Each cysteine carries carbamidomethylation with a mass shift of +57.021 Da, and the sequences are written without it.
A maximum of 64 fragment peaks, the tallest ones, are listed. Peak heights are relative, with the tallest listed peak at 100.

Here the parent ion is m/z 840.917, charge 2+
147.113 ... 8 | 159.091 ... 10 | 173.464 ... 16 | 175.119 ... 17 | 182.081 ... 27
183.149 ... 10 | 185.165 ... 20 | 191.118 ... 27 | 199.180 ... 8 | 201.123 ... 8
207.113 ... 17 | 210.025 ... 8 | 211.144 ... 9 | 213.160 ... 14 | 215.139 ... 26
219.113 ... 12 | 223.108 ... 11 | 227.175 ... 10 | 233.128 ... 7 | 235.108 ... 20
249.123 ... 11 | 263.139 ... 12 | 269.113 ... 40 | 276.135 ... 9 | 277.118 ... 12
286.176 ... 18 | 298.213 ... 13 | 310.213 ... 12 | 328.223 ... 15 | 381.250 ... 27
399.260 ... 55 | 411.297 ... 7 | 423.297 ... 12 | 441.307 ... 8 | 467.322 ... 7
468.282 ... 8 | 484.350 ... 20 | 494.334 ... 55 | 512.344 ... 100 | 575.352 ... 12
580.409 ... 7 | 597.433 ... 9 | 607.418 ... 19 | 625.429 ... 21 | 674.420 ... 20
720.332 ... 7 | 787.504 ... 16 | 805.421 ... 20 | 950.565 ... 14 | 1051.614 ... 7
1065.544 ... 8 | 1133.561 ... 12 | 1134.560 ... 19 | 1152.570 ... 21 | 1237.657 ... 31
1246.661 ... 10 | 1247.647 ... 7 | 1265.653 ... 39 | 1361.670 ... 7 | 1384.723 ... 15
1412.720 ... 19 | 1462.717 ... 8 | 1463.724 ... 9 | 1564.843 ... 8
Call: AFTDLTRPYSIFSY, 99%
Chemical formula: C80H113N17O23 | Share of listed intensity explained: 30% | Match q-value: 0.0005 | Neutral mass: 1679.819 Da | Order taken from the database: A1-F2, D4-L5, T6-R7, P8-Y9
Fragment ions: 182.081 = y1, 191.118 = a2, 219.113 = b2, 269.113 = y2, 805.421 = b7, 1065.544 = b9, 1133.561 = y9, 1134.560 = b10-H2O, 1152.570 = b10, 1237.657 = a11, 1247.647 = b11-H2O, 1265.653 = b11, 1361.670 = y11, 1384.723 = a12, 1412.720 = b12, 1462.717 = y12, 1463.724 = y12 M+1

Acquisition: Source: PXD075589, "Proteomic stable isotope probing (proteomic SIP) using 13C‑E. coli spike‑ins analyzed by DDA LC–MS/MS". Sample details: organism: mouse gut microbiome with Escherichia coli spike-in; material: feces peptides spiked with E. coli peptides; treatment: 13C-labeled E. coli peptide spike-in; dose: 2 atom% 13C. enzyme=trypsin. Spectra were acquired by HCD fragmentation; the instrument was Orbitrap Fusion.